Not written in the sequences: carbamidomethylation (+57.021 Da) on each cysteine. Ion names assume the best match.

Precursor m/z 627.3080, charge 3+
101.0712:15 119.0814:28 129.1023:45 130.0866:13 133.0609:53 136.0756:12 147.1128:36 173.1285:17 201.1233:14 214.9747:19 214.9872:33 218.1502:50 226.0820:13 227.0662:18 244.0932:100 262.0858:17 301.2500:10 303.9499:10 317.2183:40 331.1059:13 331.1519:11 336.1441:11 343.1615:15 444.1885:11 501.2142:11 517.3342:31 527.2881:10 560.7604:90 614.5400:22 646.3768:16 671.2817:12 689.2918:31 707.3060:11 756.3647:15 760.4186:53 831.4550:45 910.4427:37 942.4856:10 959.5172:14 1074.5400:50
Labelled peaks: y1 = 147.1128, y2 = 218.1502, y3 = 317.2183, y5 = 517.3342, y6 = 646.3768, y7 = 760.4186, y8 = 831.4550, y9 = 959.5172, y10 = 1074.5400, b2 = 262.0858, b7 = 707.3060, y1-18 = 129.1023, y1-17 = 130.0866, y2-17 = 201.1233, y9-17 = 942.4856, b3-18 = 331.1059, b4-18 = 444.1885, b5-18 = 501.2142, b7-18 = 689.2918, int DQ = 244.0932, int VDQ = 343.1615, Imm-Q = 101.0712
ID: TCSIGSTVDQANESIVAK
Reliability: 0.99
Matched intensity: 60%
Protein match: Rac GTPase-activating protein 1 (Racgap1, Q9WVM1)
Position in protein: 202-219

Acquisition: The sample comes from Mus musculus. Conditions of this sample: strain: mHippoE-2; material: hippocampal cell line lysate; extract: RNA pulldown, streptavidin-agarose, biotin elution. Digestion protease: trypsin. Instrument = Q Exactive HF.